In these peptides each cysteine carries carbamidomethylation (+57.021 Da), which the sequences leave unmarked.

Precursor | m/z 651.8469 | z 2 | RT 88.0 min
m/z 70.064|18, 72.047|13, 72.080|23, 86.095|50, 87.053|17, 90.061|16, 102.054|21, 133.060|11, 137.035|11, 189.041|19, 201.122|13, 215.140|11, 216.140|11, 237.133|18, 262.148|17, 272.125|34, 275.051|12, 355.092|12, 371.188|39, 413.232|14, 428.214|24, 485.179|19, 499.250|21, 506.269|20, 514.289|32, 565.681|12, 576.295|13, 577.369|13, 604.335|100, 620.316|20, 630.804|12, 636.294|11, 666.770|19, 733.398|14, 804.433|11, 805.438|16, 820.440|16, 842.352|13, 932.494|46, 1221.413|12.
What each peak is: 262.148 (y2+), 506.269 (y4+), 620.316 (y5+), 733.398 (y6+), 804.433 (y7+), 932.494 (y9+), 272.125 (b2+), 371.188 (b3+), 428.214 (b4+), 499.250 (b5+), 70.064 (imm. P), 72.080 (imm. V), 86.095 (imm. L/I)
Ranking:
1) (+43.01)-DIVGAAINPFSR | 90%
Molecular formula: C57H91N17O18 | Share of listed intensity explained: 41% | Bond coverage: 8 of 11 | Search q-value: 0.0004 | Source protein: A-type ATP synthase subunit B (atpB, I3R1D2) | Protein positions: 108-119 | Order not fixed by the main ion series: D1-I2, P9-F10, S11-R12

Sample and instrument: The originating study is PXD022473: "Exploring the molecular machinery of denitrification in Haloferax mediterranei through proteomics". The material is from Haloferax mediterranei ATCC 33500. Recorded for this sample: strain: R-4 (ATCC 33500); material: membrane fraction (detergent micelles); genotype: wild type; treatment: anaerobic with 50 mM nitrate (denitrifying); time: 6 days anaerobic incubation; medium: 20% salt water with 0.5% yeast extract; extract: Triton X-100 solubilised membrane proteins; method: reversed-phase peptide LC, positive ESI QTOF, Auto MS/MS. The peptides come from proteins digested with trypsin. Dissociation method: CID.